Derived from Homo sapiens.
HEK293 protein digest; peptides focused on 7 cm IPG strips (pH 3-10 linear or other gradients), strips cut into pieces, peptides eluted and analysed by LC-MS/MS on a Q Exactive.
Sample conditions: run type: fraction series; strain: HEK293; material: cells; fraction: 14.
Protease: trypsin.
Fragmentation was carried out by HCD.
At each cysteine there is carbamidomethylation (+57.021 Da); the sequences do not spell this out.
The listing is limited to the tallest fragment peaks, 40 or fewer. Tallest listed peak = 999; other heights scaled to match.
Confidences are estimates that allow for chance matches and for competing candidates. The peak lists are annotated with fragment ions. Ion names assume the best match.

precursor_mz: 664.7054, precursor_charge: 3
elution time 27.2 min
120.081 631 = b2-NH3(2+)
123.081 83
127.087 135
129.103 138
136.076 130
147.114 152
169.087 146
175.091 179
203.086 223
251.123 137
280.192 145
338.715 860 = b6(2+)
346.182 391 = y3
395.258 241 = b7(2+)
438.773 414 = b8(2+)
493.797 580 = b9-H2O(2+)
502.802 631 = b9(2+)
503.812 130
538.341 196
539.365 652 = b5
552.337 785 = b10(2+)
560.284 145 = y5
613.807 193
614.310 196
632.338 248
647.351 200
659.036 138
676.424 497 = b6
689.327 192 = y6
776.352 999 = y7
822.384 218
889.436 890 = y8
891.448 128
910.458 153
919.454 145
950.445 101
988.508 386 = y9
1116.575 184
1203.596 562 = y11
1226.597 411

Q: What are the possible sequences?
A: RVGLIHISQVISEVDGNR
Probability correct: 0.99

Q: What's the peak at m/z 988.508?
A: m/z 988.508: y9, the last 9 residues (VISEVDGNR), charge 1+.

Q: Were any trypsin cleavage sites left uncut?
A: Missed after R1; count 1.

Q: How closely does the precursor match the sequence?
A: The theoretical value, m/z 664.7044, yields a relative error of +1.6 ppm.